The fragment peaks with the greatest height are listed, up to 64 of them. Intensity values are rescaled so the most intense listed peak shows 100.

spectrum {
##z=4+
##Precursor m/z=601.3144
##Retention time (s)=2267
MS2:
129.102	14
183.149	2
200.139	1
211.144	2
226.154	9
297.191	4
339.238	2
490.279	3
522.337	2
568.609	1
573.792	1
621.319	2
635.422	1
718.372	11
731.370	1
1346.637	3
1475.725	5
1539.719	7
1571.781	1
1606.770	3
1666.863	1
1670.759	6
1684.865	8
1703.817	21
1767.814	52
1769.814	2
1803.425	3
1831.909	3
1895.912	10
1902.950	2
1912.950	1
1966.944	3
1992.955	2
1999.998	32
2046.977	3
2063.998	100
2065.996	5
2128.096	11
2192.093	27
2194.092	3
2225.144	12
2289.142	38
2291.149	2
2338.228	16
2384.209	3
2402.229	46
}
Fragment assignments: 183.149 = a(2), 200.139 = AK internal, 211.144 = b(2), 226.154 = PK internal, 297.191 = KPA internal, 339.238 = b(3), 490.279 = y(4), 522.337 = PKPAK internal, 621.319 = y(5), 635.422 = b(6), 718.372 = y(6), 731.370 = y(19)^3, 1475.725 = y(13)-CH4SO, 1539.719 = y(13), 1606.770 = y(14)-CH4SO, 1666.863 = b(15)-H2O, 1670.759 = y(14), 1684.865 = b(15), 1703.817 = y(15)-CH4SO, 1767.814 = y(15), 1831.909 = y(16)-CH4SO, 1895.912 = y(16), 1902.950 = y(17)-CH4SO, 1912.950 = b(17), 1966.944 = y(17), 1999.998 = y(18)-CH4SO, 2046.977 = y(18)-NH3, 2063.998 = y(18), 2128.096 = y(19)-CH4SO, 2192.093 = y(19), 2225.144 = y(20)-CH4SO, 2289.142 = y(20), 2402.229 = p
Interpretation: LPKPAKPMSQMRM(+15.99)ATPMLMRA 55% / LPKPAKPMSQM(+15.99)RMATPMLMRA 40% / LPKPAKPM(+15.99)SQMRMATPMLMRA 5%
Neutral mass: 2401.228 Da

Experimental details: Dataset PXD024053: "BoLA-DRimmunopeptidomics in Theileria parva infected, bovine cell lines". The origin of the sample is Bos taurus. No protease was used to prepare these peptides.